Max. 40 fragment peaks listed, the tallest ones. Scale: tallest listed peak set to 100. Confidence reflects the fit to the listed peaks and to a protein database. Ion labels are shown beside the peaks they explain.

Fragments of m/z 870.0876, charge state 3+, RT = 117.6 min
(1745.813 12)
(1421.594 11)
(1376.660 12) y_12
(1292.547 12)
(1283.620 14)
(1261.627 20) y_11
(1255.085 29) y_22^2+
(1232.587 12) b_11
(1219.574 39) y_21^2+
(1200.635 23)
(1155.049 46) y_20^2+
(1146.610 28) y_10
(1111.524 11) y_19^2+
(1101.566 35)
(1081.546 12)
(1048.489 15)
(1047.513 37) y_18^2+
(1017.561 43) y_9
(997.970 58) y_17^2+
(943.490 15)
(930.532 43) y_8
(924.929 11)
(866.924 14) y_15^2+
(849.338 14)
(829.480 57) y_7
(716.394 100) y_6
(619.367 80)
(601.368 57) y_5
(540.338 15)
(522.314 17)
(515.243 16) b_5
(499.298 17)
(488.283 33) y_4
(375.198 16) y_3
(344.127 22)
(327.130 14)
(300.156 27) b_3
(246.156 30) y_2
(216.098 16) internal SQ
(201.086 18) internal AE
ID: VAESQVFDREADDESTIDILEAR
Confidence: very strong
Competing matches: none close
Calculated mass: 2607.2300 Da
Bond coverage: 18 of 22
Neutral mass: 2607.241 Da

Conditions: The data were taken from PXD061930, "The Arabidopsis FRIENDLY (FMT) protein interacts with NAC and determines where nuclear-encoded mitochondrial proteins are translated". Organism(s): Arabidopsis thaliana. Protein cleavage by trypsin. For these measurements the instrument was Q Exactive Plus.